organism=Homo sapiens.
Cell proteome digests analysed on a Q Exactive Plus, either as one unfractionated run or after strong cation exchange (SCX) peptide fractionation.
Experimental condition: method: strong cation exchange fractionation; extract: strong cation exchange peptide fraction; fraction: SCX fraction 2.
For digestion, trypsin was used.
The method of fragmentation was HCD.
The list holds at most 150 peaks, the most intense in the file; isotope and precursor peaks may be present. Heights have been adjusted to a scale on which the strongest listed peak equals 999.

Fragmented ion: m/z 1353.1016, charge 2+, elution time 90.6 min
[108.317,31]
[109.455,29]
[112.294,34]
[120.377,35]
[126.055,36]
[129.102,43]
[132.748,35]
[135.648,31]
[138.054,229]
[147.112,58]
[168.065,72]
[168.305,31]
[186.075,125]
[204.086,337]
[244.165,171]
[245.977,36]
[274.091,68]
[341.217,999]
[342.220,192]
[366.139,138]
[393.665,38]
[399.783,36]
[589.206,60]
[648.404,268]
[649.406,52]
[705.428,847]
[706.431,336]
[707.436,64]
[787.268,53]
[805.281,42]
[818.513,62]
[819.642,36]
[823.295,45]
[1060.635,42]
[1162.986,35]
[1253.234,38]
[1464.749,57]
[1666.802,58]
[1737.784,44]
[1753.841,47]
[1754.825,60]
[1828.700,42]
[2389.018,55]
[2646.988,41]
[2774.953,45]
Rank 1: DTSSSESEQSSDSSDDELIGPPLPPK via the M+1 peak
Assignment confidence: 90%
PTMs: none; Molecular formula: C110H174N28O51; Calculated monoisotopic mass: 2703.1883 Da; Explained intensity: 66%; Bonds covered: 11 of 25; Source protein: WD repeat-containing protein 70 (WDR70, Q9NW82); Order not fixed by the main ion series: D1-E8, S11-D12, S13-D16, E17-L18, P21-L23
Ions assigned: 129.102 y1-H2O | 147.112 y1 | 244.165 y2 | 341.217 y3 | 342.220 y3 iso1 | 589.206 b6-H2O | 648.404 y6 | 649.406 y6 iso1 | 705.428 y7 | 706.431 y7 iso1 | 707.436 y7 iso2 | 805.281 b8-H2O | 818.513 y8 | 823.295 b8 | 1060.635 y10 | 1464.749 y14 | 1666.802 y16 | 1753.841 y17